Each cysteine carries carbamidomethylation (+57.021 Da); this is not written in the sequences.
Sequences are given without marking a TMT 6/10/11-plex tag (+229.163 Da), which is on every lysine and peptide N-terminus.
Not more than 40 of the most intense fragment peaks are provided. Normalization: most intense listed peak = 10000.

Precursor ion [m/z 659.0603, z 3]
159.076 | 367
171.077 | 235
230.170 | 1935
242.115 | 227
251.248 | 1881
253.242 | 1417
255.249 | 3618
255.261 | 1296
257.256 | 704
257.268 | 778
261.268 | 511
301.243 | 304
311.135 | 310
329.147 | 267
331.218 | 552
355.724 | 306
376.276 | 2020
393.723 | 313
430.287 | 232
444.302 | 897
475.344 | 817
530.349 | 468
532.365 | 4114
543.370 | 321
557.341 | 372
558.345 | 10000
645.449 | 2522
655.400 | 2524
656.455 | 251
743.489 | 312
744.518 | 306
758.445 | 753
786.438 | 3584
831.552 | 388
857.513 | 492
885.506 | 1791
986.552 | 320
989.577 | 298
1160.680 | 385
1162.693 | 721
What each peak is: 376.28 = y_1, 475.34 = y_2, 532.37 = y_3, 645.45 = y_4, 744.52 = y_5, 831.55 = y_6, 331.22 = b_1, 444.30 = b_2, 558.35 = b_3, 655.40 = b_4, 786.44 = b_5, 885.51 = b_6, 986.55 = b_7, 530.35 = a_3, 758.45 = a_5, 857.51 = a_6, 159.08 = internal TG, 230.17 = cleaved tag
Possible identities: {"TLNPMVTGTSVLGVK": 0.99}
Calculated monoisotopic mass: 1974.1589 Da; Mass error: +0.1 ppm; Backbone bonds with an ion: 13 of 14; From protein: Proteasome subunit beta (A0A3Q2C918); Protein positions: 41-55; Taxon: Cyprinodon variegatus; Cleavage: one end was not made by the enzyme; Order not fixed by the main ion series: G8-T9

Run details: In terms of species, the sample is from Cyprinodon variegatus. Experimental condition: run type: fraction series; material: liver; sex: male; TMT mix: 5 ethinyl estradiol 100 ng/L pools and 5 solvent control (DMSO) pools; time: 7 days exposure. The protein sample was treated with trypsin for digestion. Spectrometer: LTQ Orbitrap Elite.